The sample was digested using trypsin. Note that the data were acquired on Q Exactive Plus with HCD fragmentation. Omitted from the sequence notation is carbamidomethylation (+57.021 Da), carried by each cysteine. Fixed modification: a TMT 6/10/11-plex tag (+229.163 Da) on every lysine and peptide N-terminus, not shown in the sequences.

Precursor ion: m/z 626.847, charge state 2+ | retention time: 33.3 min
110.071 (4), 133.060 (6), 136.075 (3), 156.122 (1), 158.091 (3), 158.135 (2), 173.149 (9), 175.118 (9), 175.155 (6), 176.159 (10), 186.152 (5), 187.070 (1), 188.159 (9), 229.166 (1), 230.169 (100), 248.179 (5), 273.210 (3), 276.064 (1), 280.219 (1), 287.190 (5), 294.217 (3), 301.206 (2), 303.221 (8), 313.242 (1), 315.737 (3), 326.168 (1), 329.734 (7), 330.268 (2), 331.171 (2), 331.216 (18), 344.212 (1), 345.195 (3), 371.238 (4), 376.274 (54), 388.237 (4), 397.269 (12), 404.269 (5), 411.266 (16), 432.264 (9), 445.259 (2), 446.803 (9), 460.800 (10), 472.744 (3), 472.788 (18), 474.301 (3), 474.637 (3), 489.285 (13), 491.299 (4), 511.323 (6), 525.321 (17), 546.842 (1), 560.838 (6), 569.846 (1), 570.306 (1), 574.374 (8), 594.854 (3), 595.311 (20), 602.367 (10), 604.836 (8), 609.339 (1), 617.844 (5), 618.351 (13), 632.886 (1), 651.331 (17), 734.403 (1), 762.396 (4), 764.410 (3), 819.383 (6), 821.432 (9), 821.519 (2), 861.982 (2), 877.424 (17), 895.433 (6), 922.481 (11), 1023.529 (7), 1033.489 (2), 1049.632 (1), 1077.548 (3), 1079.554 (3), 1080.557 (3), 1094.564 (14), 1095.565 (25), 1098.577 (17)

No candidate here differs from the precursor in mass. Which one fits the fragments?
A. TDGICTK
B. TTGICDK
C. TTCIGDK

TTGICDK, candidate B. The number of matched b and y ions is 4 for A, 12 for B and 8 for C.

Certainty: high, 99%
Fragment assignments:
230.17 whole tag
303.22 a_1
331.22 b_1
376.27 y_1
404.27 a_2
432.26 b_2
489.29 b_3
491.30 y_2
574.37 a_4
602.37 b_4
617.84 precursor-H2O++
651.33 y_3
734.40 a_5
762.40 b_5
764.41 y_4
821.43 y_5
877.42 b_6
922.48 y_6